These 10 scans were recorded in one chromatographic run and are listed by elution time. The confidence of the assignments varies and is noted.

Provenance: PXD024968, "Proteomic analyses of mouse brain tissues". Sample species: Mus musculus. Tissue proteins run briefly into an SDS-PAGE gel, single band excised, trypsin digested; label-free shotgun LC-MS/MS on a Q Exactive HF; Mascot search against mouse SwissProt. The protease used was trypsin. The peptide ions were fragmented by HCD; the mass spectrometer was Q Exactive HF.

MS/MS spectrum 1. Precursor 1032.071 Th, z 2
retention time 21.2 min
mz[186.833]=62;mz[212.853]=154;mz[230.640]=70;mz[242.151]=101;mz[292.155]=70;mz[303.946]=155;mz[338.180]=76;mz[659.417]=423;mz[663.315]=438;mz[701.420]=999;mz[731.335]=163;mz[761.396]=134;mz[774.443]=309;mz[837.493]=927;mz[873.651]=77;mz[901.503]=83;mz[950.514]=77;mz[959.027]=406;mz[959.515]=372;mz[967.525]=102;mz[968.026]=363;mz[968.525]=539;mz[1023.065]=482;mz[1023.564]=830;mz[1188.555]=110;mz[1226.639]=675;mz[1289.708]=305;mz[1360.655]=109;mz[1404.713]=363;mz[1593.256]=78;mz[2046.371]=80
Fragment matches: -
Best hit: none found

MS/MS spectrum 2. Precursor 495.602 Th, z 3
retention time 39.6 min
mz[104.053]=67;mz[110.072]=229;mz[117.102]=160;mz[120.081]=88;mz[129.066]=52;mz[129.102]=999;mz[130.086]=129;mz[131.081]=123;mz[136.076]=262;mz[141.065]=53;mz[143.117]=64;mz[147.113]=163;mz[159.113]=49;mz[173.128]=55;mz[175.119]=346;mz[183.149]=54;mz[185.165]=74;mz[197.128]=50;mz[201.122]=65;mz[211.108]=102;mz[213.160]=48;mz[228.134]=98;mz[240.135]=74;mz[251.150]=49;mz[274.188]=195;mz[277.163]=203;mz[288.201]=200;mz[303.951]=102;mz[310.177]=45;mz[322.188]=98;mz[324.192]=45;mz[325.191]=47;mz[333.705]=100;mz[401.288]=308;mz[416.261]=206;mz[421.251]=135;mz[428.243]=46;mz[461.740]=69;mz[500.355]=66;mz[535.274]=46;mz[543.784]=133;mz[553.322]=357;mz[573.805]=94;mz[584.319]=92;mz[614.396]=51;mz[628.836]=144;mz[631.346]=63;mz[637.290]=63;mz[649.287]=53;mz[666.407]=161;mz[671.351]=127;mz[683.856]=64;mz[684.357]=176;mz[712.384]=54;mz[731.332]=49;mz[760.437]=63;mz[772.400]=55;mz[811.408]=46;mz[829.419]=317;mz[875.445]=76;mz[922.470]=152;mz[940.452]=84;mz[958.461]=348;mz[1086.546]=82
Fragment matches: -
Best hit: no peptide assigned
Part of the spectrum fits: VQGLKEGTSYVFR [z=3] - y1 175.119, b2 228.134, y2 322.188, y4 584.319, y5 671.351, y6 772.400, y7 829.419, y8 958.461

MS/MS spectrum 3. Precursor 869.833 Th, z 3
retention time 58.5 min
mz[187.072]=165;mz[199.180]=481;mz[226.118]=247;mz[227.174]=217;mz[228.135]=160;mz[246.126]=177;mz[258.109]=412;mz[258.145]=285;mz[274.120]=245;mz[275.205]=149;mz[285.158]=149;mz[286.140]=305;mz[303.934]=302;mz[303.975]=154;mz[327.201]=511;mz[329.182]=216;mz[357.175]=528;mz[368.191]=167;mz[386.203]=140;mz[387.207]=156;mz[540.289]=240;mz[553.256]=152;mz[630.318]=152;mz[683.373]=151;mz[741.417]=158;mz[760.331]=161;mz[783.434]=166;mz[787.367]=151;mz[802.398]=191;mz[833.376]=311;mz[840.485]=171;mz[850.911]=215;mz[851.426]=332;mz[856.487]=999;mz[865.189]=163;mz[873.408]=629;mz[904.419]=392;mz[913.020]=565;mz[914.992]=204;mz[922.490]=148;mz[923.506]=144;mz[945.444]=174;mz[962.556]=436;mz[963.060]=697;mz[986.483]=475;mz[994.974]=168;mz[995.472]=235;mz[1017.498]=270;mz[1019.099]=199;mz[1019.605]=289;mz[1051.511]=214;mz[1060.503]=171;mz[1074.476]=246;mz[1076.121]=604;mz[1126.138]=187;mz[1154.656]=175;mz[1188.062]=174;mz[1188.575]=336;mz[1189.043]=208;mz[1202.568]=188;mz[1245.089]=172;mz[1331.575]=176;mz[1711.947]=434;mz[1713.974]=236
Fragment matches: -
Best hit: unassigned

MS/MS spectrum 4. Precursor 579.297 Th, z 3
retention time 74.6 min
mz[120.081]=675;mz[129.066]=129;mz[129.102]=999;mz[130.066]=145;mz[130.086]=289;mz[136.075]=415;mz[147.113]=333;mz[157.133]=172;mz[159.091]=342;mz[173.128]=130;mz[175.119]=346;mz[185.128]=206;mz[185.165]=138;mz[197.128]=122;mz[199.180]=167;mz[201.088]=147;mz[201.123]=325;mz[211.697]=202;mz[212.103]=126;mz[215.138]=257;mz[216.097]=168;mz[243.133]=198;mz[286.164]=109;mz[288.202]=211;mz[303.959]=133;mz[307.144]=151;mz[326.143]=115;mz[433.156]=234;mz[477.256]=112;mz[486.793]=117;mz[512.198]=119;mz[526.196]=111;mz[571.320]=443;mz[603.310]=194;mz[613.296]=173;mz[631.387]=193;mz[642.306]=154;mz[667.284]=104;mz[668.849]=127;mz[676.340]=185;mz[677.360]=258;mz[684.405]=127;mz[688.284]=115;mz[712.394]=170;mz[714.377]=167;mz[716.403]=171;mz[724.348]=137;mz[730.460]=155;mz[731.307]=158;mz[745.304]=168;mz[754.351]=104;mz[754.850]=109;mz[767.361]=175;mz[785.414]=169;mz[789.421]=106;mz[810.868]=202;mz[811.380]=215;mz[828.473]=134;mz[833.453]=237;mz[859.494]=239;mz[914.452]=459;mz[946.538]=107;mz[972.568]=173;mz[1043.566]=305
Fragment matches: -
Best hit: unassigned

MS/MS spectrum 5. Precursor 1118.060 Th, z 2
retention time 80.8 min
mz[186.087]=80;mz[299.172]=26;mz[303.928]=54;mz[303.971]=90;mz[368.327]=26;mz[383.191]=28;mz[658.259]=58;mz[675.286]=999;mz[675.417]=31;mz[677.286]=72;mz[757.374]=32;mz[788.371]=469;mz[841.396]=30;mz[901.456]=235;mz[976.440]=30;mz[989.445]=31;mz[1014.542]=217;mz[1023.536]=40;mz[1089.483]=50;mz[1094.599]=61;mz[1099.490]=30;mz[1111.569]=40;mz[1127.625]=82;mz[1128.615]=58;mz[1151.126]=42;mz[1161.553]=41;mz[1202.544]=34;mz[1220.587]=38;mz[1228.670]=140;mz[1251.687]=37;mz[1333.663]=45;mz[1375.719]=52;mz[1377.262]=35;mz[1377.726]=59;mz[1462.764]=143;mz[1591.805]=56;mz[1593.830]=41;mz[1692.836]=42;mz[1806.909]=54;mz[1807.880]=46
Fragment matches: -
Best hit: no reliable match
Part of the spectrum fits: ANIENTESFTLLIIPEC[Carbamidomethyl]NR [z=2] - b2 186.087, b3 299.172, y5 675.286, y6 788.371, y7 901.456, y8 1014.542, y9 1127.625, b11 1220.587, y10 1228.670, b12 1333.663, y12 1462.764, y13 1591.805, y15 1806.909

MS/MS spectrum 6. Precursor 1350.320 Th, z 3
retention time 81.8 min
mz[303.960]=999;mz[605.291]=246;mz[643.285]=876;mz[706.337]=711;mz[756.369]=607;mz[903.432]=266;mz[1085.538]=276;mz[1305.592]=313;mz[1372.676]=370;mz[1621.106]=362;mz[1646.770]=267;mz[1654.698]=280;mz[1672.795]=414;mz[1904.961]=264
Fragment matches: -
Best hit: unidentified

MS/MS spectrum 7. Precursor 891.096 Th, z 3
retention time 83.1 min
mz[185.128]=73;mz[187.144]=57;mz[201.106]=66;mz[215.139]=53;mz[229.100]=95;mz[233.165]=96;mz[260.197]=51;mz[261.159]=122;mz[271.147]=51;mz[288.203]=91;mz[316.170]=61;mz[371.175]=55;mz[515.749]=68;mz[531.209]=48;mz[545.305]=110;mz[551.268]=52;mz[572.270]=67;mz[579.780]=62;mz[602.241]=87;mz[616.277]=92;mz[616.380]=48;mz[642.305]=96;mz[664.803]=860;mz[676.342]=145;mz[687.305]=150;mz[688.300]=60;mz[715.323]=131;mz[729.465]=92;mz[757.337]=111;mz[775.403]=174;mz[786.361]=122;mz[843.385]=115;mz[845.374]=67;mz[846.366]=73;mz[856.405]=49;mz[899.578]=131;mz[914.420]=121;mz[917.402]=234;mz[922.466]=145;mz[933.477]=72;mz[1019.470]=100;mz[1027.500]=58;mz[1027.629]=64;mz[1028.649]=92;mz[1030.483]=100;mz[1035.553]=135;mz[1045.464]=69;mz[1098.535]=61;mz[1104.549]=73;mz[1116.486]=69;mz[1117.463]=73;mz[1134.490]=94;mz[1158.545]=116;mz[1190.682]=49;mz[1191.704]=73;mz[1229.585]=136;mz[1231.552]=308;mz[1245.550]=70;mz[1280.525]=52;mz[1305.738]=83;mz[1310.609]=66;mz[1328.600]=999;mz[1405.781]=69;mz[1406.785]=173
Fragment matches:
642.305,y6
757.337,y7
856.405,y8
1019.470,y9
1134.490,y10
1231.552,y11
616.277,y11++
1328.600,y12
664.803,y12++
185.128,b2
316.170,b3
846.366,b7
917.402,b8
1030.483,b9
1158.545,b11
1229.585,b12
1116.486,y10-H2O
1117.463,y10-NH3
201.106,MP-CO internal
229.100,MP internal
371.175,PC[Carbamidomethyl]L internal
531.209,PC[Carbamidomethyl]LC[Carbamidomethyl] internal
572.270,PPDYV internal
602.241,PC[Carbamidomethyl]LC[Carbamidomethyl]A internal
715.323,PC[Carbamidomethyl]LC[Carbamidomethyl]AI internal
Best hit: IAMPC[Carbamidomethyl]LC[Carbamidomethyl]AIAGALPPDYVDASYSSK via the M+1 peak
Match probability: 0.90

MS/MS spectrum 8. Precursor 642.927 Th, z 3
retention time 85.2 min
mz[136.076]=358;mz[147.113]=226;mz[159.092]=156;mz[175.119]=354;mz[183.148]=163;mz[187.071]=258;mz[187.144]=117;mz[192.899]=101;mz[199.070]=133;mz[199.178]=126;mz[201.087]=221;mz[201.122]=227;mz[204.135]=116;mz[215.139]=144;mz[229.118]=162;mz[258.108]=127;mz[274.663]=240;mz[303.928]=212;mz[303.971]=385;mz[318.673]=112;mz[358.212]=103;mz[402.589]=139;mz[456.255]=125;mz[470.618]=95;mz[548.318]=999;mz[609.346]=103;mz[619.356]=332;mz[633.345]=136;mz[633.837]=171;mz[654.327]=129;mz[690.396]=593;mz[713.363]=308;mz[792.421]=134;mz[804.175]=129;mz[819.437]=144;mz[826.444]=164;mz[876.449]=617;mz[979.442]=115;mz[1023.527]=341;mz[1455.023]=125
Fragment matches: -
Best hit: no reliable match

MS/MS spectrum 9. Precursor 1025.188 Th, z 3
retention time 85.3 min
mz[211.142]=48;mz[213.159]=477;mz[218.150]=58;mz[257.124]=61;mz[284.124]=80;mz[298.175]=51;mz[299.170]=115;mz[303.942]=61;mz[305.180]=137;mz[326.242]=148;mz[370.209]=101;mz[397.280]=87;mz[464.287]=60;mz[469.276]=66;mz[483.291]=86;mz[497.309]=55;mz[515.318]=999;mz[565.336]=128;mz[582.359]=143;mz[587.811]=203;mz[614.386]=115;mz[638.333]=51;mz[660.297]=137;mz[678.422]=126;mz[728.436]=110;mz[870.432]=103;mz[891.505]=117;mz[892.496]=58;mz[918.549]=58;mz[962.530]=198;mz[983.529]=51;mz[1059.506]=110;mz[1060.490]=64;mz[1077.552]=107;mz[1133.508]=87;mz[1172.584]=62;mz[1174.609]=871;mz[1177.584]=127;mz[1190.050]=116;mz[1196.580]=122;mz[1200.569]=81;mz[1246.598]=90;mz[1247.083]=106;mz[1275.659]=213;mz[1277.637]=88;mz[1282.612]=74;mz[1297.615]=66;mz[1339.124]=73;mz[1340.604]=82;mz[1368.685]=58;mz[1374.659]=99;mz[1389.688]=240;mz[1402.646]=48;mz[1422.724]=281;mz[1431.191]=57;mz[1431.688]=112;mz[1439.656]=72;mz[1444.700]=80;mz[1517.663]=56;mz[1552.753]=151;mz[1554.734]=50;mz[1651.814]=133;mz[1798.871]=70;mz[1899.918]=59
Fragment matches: -
Best hit: no reliable match

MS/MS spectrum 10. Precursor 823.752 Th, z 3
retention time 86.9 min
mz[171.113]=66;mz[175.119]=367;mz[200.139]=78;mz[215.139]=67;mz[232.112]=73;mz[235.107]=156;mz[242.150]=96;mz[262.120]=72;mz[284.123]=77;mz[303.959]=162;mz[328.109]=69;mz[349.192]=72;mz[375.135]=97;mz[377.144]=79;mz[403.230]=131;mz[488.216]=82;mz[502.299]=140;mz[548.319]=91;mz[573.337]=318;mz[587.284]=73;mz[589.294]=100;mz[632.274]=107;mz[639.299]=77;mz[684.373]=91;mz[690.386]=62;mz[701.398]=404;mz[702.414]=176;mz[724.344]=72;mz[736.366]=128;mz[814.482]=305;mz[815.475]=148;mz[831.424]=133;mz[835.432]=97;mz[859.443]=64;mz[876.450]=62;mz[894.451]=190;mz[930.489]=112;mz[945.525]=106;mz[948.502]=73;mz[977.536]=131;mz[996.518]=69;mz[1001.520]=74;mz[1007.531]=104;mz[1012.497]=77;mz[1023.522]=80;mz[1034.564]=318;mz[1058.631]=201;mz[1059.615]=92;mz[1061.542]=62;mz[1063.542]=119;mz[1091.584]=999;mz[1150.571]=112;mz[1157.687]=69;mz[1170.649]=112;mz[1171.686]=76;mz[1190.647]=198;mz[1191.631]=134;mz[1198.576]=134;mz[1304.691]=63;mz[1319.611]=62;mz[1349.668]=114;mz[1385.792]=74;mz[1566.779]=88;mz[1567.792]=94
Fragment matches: -
Best hit: none found
Part of the spectrum fits: GHMLADVVAIIGTQDIVFGEIDR [z=3] - y1 175.119, y3 403.230, y5 589.294, b7 724.344, y6 736.366, y7 835.432, b9 894.451, b10 1007.531, y9 1063.542, y12 1349.668